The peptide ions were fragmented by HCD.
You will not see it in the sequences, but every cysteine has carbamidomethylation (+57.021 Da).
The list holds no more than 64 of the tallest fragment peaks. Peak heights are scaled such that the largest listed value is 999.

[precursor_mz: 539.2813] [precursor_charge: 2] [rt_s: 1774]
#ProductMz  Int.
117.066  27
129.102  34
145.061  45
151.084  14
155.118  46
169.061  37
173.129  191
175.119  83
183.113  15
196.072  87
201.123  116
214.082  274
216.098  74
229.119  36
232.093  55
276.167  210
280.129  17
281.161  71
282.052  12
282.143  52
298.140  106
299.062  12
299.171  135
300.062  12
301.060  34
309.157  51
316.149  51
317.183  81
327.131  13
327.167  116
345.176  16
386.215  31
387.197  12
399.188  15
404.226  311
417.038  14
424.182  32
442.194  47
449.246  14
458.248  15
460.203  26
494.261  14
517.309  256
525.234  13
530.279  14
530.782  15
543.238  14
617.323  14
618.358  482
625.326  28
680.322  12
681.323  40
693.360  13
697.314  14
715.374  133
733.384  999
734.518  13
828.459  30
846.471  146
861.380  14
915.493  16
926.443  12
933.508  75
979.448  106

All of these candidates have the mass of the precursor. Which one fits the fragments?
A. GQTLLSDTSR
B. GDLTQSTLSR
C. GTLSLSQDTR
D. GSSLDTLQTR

Best fit: D
The b and y ion matches total 2 for A, 1 for B, 2 for C and 12 for D.

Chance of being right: 99%
Peak labels: a2 at 117.07, b2 at 145.06, internal SL-CO at 173.13, y1 at 175.12, internal SL-H2O at 183.11, internal SL at 201.12, b3-H2O at 214.08, internal LD at 229.12, b3 at 232.09, y2 at 276.17, internal SLD-H2O at 298.14, internal SLD at 316.15, a4 at 317.18, b4-H2O at 327.17, b4 at 345.18, y3-H2O at 386.22, y3-NH3 at 387.20, y3 at 404.23, b5-H2O at 442.19, y8-H2O(2+) at 458.25, b5 at 460.20, y4 at 517.31, p-H2O(2+) at 530.28, p-H2O(2+) 13C at 530.78, b6-H2O at 543.24, y5 at 618.36, y6-H2O at 715.37, y6 at 733.38, y7-H2O at 828.46, y7 at 846.47, y8-H2O at 915.49, y8 at 933.51